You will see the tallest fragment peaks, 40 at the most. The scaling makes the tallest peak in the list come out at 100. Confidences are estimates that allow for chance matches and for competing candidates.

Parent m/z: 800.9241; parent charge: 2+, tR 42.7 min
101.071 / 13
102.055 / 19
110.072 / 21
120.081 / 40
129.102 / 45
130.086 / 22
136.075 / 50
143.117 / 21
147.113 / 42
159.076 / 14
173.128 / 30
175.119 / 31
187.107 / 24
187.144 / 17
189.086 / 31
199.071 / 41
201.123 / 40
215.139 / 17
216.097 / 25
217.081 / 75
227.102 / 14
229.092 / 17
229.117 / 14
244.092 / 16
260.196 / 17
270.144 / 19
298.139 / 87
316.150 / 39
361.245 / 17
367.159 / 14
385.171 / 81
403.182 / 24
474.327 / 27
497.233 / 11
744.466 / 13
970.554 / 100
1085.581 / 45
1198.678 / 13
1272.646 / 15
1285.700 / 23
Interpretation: DTVSIDPENGVLTLK
Confidence: 0.99
Modified residues: none; Molecular formula: C69H117N17O26; Monoisotopic mass: 1599.8356 Da; Explained intensity: 78%; Protein: B30.2/SPRY domain-containing protein (PCOR1329_LOCUS41587, A0ABN9TRU7); Protein positions: 755-769; Order not fixed by the main ion series: D1-T2, P7-E8, N9-V11
Fragment assignments: 147.113 -> y1+; 260.196 -> y2+; 361.245 -> y3+; 474.327 -> y4+; 744.466 -> y7+; 970.554 -> y9+; 1085.581 -> y10+; 1285.700 -> y12+; 217.081 -> b2+; 316.150 -> b3+; 403.182 -> b4+; 129.102 -> y1-H2O+; 130.086 -> y1-NH3+; 199.071 -> b2-H2O+; 298.139 -> b3-H2O+; 385.171 -> b4-H2O+; 189.086 -> a2+; 173.128 -> internal TV-CO; 187.107 -> internal VS; 187.144 -> internal LT-CO; 201.123 -> internal TV; 215.139 -> internal LT; 216.097 -> internal EN-CO; 227.102 -> internal PE; 229.117 -> internal ID; 244.092 -> internal EN; 497.233 -> internal PENGV; 102.055 -> Imm-E

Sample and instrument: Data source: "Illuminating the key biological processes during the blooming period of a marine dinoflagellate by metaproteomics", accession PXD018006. The biological material was derived from Prorocentrum donghaiense. Recorded for this sample: material: cells (field phytoplankton); setting: coastal sea, dinoflagellate bloom area; extract: tryptic peptides, high-pH reversed-phase fraction. The digest was prepared with trypsin. Note that the data were acquired on Q Exactive HF with HCD fragmentation.